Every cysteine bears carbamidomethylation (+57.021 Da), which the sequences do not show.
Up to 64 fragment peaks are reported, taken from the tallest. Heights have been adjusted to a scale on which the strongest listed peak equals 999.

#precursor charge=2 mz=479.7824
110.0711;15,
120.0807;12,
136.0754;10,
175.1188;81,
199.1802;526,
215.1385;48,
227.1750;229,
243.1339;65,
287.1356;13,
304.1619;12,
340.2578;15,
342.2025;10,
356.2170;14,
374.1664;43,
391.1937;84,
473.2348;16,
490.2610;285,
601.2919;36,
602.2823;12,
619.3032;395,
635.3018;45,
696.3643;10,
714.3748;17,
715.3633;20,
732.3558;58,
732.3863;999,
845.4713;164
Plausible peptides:
#1 LLLEVSER | 0.99
Chemical formula: C42H75N11O14 | Error: +0.8 ppm | Share of listed intensity explained: 95% | Cleavages seen: 7 of 7 | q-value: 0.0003 | Measured neutral mass: 957.550 Da | Stretches of unproven order: none
Peaks accounted for: 175.1188 [y(1)], 199.1802 [a(2)], 215.1385 [int. LE-CO], 227.1750 [b(2)], 243.1339 [int. LE], 287.1356 [y(2)-NH3], 304.1619 [y(2)], 340.2578 [b(3)], 342.2025 [int. LEV], 356.2170 [int. LLE], 374.1664 [y(3)-NH3], 391.1937 [y(3)], 473.2348 [y(4)-NH3], 490.2610 [y(4)], 601.2919 [y(5)-H2O], 602.2823 [y(5)-NH3], 619.3032 [y(5)], 714.3748 [y(6)-H2O], 715.3633 [y(6)-NH3], 732.3863 [y(6)], 845.4713 [y(7)]

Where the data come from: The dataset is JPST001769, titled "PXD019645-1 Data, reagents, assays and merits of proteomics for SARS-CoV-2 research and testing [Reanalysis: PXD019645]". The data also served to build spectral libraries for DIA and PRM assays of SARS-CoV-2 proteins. Protease for the digest: trypsin. Analysis was carried out on Orbitrap Fusion Lumos.